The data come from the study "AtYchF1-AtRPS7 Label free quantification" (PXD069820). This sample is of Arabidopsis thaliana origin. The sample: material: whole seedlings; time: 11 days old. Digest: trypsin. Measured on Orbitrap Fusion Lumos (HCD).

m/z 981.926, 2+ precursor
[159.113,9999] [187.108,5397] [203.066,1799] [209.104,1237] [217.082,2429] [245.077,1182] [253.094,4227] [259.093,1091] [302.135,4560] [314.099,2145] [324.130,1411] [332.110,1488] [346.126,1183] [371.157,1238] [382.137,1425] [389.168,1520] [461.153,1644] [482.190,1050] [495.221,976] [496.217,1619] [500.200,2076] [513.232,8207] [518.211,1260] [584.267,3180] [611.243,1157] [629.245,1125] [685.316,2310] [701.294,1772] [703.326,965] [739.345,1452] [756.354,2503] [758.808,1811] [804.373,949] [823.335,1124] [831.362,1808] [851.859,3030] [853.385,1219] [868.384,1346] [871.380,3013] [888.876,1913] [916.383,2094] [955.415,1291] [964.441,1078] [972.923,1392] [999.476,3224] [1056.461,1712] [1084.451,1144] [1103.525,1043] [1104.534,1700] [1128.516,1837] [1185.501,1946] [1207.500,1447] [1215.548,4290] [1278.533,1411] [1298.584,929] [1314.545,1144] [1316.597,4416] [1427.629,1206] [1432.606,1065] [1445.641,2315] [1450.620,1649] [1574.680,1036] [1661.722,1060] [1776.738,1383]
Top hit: SVDSEETSEKDATAHDEL (secure)
Mods: none | Elemental formula: C78H123N21O38 | Share of listed intensity explained: 81% | Protein: Calreticulin-2 (CRT2, Q38858) | Protein positions: 407-424 | Species: Arabidopsis thaliana
Assigned peaks: 513.232 [y4]; 584.267 [y5]; 685.316 [y6]; 756.354 [y7]; 871.380 [y8]; 999.476 [y9]; 1128.516 [y10]; 1215.548 [y11]; 1316.597 [y12]; 1445.641 [y13]; 1574.680 [y14]; 1661.722 [y15]; 831.362 [y15^2]; 1776.738 [y16]; 888.876 [y16^2]; 187.108 [b2]; 302.135 [b3]; 389.168 [b4]; 518.211 [b5]; 1207.500 [b11]; 1278.533 [b12]; 1450.620 [b14]; 851.859 [b16^2]; 916.383 [b17^2]; 495.221 [y4-H2O]; 1298.584 [y12-H2O]; 1427.629 [y13-H2O]; 371.157 [b4-H2O]; 500.200 [b5-H2O]; 629.245 [b6-H2O]; 1432.606 [b14-H2O]; 159.113 [a2]; 972.923 [precursor-H2O^2]; 203.066 [int(DS)]; 209.104 [int(AH)]; 217.082 [int(SE)]; 245.077 [int(DE)]; 253.094 [int(HD)]; 259.093 [int(EE)]; 314.099 [int(DSE-H2O)]; 324.130 [int(AHD)]; 332.110 [int(DSE)]; 346.126 [int(SEE)]; 382.137 [int(HDE)]; 461.153 [int(DSEE)]